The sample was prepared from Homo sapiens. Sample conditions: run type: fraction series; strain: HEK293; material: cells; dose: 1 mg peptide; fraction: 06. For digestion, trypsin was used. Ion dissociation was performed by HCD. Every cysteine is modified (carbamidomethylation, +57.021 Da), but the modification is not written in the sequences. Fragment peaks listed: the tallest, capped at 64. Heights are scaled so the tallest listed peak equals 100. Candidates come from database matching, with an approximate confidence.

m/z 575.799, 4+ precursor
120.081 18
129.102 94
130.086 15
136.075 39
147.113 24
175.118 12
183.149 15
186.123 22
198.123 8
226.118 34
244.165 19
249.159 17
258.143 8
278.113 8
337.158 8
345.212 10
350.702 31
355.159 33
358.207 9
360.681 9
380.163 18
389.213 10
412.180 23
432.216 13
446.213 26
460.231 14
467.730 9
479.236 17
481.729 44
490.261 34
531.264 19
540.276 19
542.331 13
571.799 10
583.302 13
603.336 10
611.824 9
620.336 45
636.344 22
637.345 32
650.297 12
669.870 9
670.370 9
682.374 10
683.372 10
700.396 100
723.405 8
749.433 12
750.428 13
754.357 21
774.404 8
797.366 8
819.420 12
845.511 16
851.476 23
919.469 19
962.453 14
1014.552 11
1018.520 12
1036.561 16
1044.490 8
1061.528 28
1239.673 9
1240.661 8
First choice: [+43.0058]-AQHVFQHAVPQEGKPITNQK
Confidence: 99%
Backbone bonds with an ion: 12 of 19; Protein: Bleomycin hydrolase (BLMH, Q13867); Position in protein: 49-68; Protein's organism: Homo sapiens; Stretches of unproven order: A1-H3, F5-Q6, P10-Q11, E12-K14, N18-Q19
Peak annotations:
| m/z | ion |
|---|---|
| 700.40 | y6 |
| 129.10 | y1-H2O |
| 620.34 | y11++ |
| 481.73 | b8++ |
| 226.12 | internal PQ |
| 490.26 | y4 |
| 355.16 | internal PQE |
| 350.70 | y6++ |
| 1061.53 | b9 |
| 446.21 | b7++ |
| 147.11 | y1 |
| 412.18 | internal PQEG |
| 186.12 | internal GK |
| 754.36 | b6 |
| 540.28 | internal PQEGK |
| 531.26 | b9++ |
| 380.16 | b3 |
| 120.08 | immonium F |
| 479.24 | b4 |
| 130.09 | y1-NH3 |
| 962.45 | b8 |
| 1014.55 | y9 |
| 683.37 | y6-NH3 |
| 389.21 | y3 |
| 603.34 | y5 |
| 1239.67 | y11 |
| 670.37 | y12++ isotope |
| 611.82 | y11-NH3++ |
| 669.87 | y12++ |
| 337.16 | internal QHA |
| 1044.49 | b9-NH3 |
| 258.14 | y2-NH3 |
| 198.12 | internal PQ-CO |